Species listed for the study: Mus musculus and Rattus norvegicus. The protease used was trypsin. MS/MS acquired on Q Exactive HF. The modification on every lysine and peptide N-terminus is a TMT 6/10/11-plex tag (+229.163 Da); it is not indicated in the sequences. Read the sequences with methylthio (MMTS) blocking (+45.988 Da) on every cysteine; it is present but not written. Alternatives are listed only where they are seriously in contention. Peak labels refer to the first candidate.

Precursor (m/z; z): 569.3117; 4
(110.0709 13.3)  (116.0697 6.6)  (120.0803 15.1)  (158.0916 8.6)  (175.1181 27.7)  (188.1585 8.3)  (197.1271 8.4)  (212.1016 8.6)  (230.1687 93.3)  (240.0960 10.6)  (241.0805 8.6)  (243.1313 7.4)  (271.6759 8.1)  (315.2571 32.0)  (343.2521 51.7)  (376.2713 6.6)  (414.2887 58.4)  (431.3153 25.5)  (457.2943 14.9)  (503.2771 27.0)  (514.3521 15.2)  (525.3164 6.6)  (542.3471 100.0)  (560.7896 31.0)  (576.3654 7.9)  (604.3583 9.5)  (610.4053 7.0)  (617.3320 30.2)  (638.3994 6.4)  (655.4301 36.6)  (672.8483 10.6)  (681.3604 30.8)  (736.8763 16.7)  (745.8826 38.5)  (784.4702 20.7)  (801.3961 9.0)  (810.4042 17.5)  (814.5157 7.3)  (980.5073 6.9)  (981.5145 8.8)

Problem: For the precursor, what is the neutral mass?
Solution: 2273.218 Da. Working: subtract the proton mass 1.00728 from the m/z, then multiply by 4.

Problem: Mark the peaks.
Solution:
y1 175.1181
y6^2 503.2771
y7^2 560.7896
y8^2 617.3320
y9^2 681.3604
y10^2 745.8826
y11^2 810.4042
b1 343.2521
b2 414.2887
b3 542.3471
b4 655.4301
b5 784.4702
y1-17 158.0916
y9-17^2 672.8483
y10-18^2 736.8763
y11-18^2 801.3961
b3-17 525.3164
b4-17 638.3994
a1 315.2571
a3 514.3521
internal LE 243.1313
cleaved tag 230.1687

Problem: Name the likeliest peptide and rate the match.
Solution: {"IAQLEEQLDNETKER": 0.99}

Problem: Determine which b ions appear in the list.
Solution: b1, b2, b3, b4 and b5.

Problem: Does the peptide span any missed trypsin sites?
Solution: Cleavage was missed after K13, for a total of 1.

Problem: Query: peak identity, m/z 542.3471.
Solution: It is b3 at m/z 542.3471: the first 3 residues (IAQ), charge 1+.